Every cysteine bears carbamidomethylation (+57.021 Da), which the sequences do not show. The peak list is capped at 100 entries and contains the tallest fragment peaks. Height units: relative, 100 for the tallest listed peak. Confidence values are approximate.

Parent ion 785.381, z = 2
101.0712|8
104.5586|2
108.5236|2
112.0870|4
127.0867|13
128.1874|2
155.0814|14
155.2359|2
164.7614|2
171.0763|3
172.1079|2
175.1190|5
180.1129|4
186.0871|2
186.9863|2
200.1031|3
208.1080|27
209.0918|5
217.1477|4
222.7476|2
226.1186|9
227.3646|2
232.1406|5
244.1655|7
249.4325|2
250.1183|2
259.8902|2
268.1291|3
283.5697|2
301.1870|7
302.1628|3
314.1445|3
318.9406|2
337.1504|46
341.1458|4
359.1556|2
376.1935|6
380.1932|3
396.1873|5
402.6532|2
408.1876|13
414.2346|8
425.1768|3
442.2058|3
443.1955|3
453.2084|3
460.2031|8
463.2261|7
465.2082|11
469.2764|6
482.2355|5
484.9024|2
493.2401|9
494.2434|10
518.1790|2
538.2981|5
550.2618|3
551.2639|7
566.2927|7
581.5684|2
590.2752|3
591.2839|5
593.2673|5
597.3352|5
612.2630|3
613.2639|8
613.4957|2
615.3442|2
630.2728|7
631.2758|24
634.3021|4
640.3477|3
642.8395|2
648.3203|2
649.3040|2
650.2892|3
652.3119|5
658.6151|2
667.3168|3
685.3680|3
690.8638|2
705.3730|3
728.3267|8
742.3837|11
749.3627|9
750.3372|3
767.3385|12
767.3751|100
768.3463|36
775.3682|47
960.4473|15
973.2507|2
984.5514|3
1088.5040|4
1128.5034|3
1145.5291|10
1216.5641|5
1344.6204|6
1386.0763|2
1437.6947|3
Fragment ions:
175.12	y1 +R
232.14	y2 +G
376.19	y4 +GS
463.23	y5 +S
591.28	y6 +Q
775.37	y8 +PS
960.45	y10 +GQ
1088.50	y11 +Q
1145.53	y12 +G
1216.56	y13 +A
1344.62	y14 +Q
1128.50	y12-NH3
101.07	immonium Q
112.09	immonium R-NH3
Peptide call: KPQAGQGQPSQSGSGR
Est. probability: 90%
Next best: none
Chemical formula: C62H104N24O24
Matched intensity: 18%
Bond coverage: 11 of 15
From protein: Filaggrin family member 2 (Flg2, A0AAA9WWH7)
Taxon: Mus musculus
Order taken from the database: K1-P2, G7-Q8, P9-S10, G13-S14

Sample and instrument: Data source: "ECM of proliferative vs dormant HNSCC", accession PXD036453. Species listed for the study: Homo sapiens and Mus musculus. Sample conditions: strain: HEp3; material: tumor xenograft; health: head and neck squamous cell carcinoma; tumor state: dormant; extract: decellularized ECM-enriched insoluble fraction. Protein digestion was performed with trypsin. The instrument was LTQ Orbitrap Velos.